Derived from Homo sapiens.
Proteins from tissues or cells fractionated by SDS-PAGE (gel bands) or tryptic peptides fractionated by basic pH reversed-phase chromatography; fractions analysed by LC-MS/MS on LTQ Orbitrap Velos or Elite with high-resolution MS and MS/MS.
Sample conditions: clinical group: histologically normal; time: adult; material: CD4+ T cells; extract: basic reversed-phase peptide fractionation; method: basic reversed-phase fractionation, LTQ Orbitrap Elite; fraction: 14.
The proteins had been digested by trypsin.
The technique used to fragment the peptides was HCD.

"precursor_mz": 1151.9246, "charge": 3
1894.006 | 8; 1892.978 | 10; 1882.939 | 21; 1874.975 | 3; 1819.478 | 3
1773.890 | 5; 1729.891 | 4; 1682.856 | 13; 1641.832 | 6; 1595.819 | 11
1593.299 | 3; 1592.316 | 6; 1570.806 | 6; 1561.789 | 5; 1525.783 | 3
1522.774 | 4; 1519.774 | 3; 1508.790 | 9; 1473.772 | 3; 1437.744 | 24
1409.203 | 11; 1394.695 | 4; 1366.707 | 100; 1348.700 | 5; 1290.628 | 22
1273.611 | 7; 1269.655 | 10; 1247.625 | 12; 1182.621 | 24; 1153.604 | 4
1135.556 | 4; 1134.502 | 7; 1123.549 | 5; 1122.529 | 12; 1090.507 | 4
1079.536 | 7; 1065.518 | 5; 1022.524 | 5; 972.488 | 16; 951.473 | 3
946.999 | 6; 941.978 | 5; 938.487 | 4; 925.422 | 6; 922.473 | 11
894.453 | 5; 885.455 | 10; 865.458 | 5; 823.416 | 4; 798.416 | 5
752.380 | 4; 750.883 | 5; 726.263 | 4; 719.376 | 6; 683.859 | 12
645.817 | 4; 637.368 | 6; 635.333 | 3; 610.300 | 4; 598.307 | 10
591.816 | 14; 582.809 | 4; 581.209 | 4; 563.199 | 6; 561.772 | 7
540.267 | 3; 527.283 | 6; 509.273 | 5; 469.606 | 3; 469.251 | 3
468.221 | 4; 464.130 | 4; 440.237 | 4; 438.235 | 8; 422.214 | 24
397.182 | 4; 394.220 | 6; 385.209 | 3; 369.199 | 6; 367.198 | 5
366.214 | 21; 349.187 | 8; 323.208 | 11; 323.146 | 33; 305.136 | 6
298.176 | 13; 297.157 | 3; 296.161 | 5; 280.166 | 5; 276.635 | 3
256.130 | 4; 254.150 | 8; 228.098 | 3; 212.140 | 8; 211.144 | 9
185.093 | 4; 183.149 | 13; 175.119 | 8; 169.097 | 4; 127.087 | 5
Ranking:
  [Carbamyl]-ASLPPKPGTMAAGGGGPAPLSSAAPSPLSSSLGTAGHR, probability 0.90
Modified residues: carbamylation on the N-terminus | Calculated mass: 3452.7471 Da | Precursor error: +1.4 ppm | Share of listed intensity explained: 52% | Cleavages seen: 17 of 37 | Stretches of unproven order: A1-P5, P7-A18, P19-L20, P27-L28, S31-L32, G33-T34, G36-H37
Fragment matches: y1 175.12, y3 369.20, y4 440.24, y6 598.31, y8 798.42, y9 885.46, y10 972.49, y12 1182.62, y12++ 591.82, y13 1269.66, y13++ 635.33, y14 1366.71, y14++ 683.86, y15 1437.74, y15++ 719.38, y16 1508.79, y17 1595.82, y18 1682.86, y20 1892.98, y20++ 947.00, y32++ 1409.20, b5 509.27, b6 637.37, b18 1561.79, y12-H2O++ 582.81, y14-H2O 1348.70, y20-H2O 1874.98, y20-NH3++ 938.49, y22-NH3++ 1022.52, b3-H2O 297.16, b9-NH3++ 438.24, int PA 169.10, int LP-CO 183.15, int PS 185.09, int LP 211.14, int PGT 256.13, int SLP-H2O 280.17, int SLP 298.18, int PPK 323.21, int PLSS 385.21, int PLSSAA 527.28